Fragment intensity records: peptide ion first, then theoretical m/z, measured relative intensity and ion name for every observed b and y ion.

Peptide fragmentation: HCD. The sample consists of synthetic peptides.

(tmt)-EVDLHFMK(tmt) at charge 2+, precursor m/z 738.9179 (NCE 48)
359.2128|46 (b1)
376.2757|19 (y1)
458.2812|11 (b2)
507.3162|16 (y2)
573.3082|100 (b3)
654.3846|10 (y3)
686.3922|18 (b4)
791.4435|3 (y4)
823.4511|6 (b5)
904.5276|2 (y5)

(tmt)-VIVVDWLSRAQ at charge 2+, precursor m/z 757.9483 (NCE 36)
147.0764|11 (y1)
218.1135|9 (y2)
329.2386|71 (b1)
374.2146|3 (y3)
442.3227|47 (b2)
461.2467|6 (y4)
541.3911|34 (b3)
574.3307|5 (y5)
640.4595|15 (b4)
649.3951|29 (b9(2+))
684.9137|9 (b10(2+))
755.4865|85 (b5)
760.4100|100 (y6)
875.4370|15 (y7)
941.5658|16 (b6)
974.5054|17 (y8)
1054.6498|8 (b7)
1073.5739|26 (y9)
1141.6819|3 (b8)
1186.6578|38 (y10)

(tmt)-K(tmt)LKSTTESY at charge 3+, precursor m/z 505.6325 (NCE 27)
182.0812|26 (y1)
269.1132|28 (y2)
398.1558|1 (y3)
414.8072|14 (b3(2+))
458.3232|11 (b4(2+))
499.2035|1 (y4)
508.8470|22 (b5(2+))
559.3709|27 (b6(2+))
623.8922|100 (b7(2+))
667.4082|54 (b8(2+))

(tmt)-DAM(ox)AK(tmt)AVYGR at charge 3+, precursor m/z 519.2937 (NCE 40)
175.1190|79 (y1)
232.1404|17 (y2)
345.1971|72 (b1)
395.2037|21 (y3)
416.2343|33 (b2)
461.7872|23 (y6(2+))
494.2722|15 (y4)
497.3058|100 (y7(2+))
531.8045|23 (b6(2+))
565.3093|28 (y5)
581.3387|14 (b7(2+))
606.3420|4 (y9(2+))
662.8704|3 (b8(2+))
691.3812|12 (b9(2+))
991.5647|19 (b5)

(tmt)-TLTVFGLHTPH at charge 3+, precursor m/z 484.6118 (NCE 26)
156.0768|82 (y1)
246.1217|30 (y4(2+))
253.1295|30 (y2)
302.6637|13 (y5(2+))
331.1745|31 (y6(2+))
354.1772|22 (y3)
404.7086|72 (y7(2+))
444.3019|15 (b2)
454.2429|8 (y8(2+))
491.2361|34 (y4)
545.3496|69 (b3)
549.8291|16 (b8(2+))
600.3529|15 (b9(2+))
604.3202|7 (y5)
644.4180|100 (b4)
648.8793|25 (b10(2+))
661.3416|46 (y6)
791.4865|7 (b5)
808.4100|28 (y7)
848.5079|36 (b6)
961.5920|15 (b7)

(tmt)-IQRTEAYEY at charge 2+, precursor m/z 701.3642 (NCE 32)
182.0812|15 (y1)
311.1237|6 (y2)
343.2543|11 (b1)
364.7345|3 (b4(2+))
429.2558|35 (b5(2+))
464.7743|22 (b6(2+))
471.3128|7 (b2)
474.1871|2 (y3)
546.3060|34 (b7(2+))
610.8273|100 (b8(2+))
627.4139|3 (b3)
728.4617|1 (b4)
857.5042|9 (b5)
928.5413|10 (b6)
931.4156|3 (y7)
1059.4741|11 (y8)
1091.6046|9 (b7)
1220.6472|6 (b8)